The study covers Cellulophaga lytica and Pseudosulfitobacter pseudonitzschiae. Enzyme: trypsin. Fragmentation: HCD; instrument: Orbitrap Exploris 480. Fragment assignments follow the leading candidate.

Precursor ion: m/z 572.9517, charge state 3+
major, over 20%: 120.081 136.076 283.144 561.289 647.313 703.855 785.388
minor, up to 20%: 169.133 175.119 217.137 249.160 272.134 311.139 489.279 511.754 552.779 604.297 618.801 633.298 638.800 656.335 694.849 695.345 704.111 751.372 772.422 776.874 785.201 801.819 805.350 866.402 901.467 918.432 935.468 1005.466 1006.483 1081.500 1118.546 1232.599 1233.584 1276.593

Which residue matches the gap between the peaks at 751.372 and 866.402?
Gap: 115.030 | Match: aspartate (D) | Residue mass: 115.027

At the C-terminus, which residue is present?
That is arginine (R).

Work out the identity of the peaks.
y1 175.119
y4 489.279
y6 751.372
y7 866.402
y8++ 511.754
y9++ 561.289
y10++ 618.801
y11++ 647.313
y12++ 703.855
y13++ 785.388
b2 311.139
b6 695.345
y2-NH3 272.134
y8-NH3 1005.466
y9-NH3++ 552.779
y11-NH3 1276.593
y11-NH3++ 638.800
y12-H2O++ 694.849
y13-NH3++ 776.874
a2 283.144
imm(F) 120.081
imm(Y) 136.076

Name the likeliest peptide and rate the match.
FYIGDVRDFDSINR (confidence 99%)